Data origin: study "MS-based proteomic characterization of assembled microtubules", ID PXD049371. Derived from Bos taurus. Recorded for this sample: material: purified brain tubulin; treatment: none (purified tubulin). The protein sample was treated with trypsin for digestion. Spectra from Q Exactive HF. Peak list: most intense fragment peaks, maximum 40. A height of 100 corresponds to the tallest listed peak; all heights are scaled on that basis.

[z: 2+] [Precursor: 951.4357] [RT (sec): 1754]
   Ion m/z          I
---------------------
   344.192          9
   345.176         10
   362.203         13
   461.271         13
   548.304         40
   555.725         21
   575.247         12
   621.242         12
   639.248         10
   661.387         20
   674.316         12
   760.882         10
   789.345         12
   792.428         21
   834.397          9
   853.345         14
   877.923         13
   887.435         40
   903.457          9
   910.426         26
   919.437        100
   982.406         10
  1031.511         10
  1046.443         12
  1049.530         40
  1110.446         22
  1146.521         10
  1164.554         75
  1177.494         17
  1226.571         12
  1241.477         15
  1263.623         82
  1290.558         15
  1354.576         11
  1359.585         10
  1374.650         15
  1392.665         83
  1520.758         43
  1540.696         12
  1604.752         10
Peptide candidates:
1. M(ox)SM(ox)KEVDEQMLSVQSK	confident
Calculated monoisotopic mass: 1900.8580 Da | Share of listed intensity explained: 82% | Bond coverage: 12 of 15 | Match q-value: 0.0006 | Organism: Bos taurus
Assigned peaks: 919.437: p-CH4SO++ | 1392.665: y12 | 1263.623: y11 | 1164.554: y10 | 1520.758: y13 | 1049.530: y9 | 548.304: y5 | 1110.446: b9 | 555.725: b9++ | 792.428: y7 | 661.387: y6 | 1374.650: y12-H2O | 1241.477: b10 | 853.345: b7 | 877.923: y15++ | 461.271: y4 | 362.203: y3 | 1046.443: b9-CH4SO | 674.316: b6-CH4SO | 621.242: b10++ | 789.345: b7-CH4SO | 575.247: b5-CH4SO | 1354.576: b11 | 1031.511: y9-H2O | 639.248: b5 | 345.176: y3-NH3 | 760.882: y13++ | 344.192: y3-H2O | 903.457: y8-NH3 | 834.397: y14++